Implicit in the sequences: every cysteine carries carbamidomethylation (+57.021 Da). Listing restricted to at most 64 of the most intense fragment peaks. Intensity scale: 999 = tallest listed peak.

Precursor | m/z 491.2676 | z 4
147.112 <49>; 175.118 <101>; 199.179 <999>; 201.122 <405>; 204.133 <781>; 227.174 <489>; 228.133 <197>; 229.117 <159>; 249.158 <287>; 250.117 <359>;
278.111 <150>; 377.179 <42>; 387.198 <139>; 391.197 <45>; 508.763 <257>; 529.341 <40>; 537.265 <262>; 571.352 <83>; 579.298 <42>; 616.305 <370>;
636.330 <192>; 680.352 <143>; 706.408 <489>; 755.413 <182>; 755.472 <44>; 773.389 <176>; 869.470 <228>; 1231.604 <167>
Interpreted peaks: 147.112 is y1+, 204.133 is y2+, 537.265 is y5+, 636.330 is y6+, 773.389 is y7+, 387.198 is y7++, 1231.604 is y11+, 616.305 is y11++, 680.352 is y12++, 579.298 is y15+++, 227.174 is b2+, 199.179 is a2+, 228.133 is internal LN, 250.117 is internal NY-CO, 278.111 is internal NY, 377.179 is internal NYV, 391.197 is internal LNY
Suggested sequence: ILNYVKPDFVHVFADGK [99%]
Modified residues: none
Elemental formula: C94H140N22O24
Calculated mass: 1961.0411 Da
Error: +0.1 ppm
Explained intensity: 67%
Observed mass: 1961.041 Da
Order not shown by the fragments: N3-V5, P7-V10, F13-D15

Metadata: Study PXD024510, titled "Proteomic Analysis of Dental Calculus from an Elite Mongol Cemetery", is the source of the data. Shotgun palaeoproteomics of ancient human dental calculus from Mongol-era elite individuals in permafrost burials was used to detect dietary proteins, especially milk proteins from yak, horse, cattle and sheep/goat. Calculus from 11 adult individuals was analysed, one run per individual, with no experimental groups. Recorded for this sample: organism: Homo sapiens; material: dental calculus (archaeological); extract: SP3 protein extraction, trypsin digest. Digestion was done with trypsin.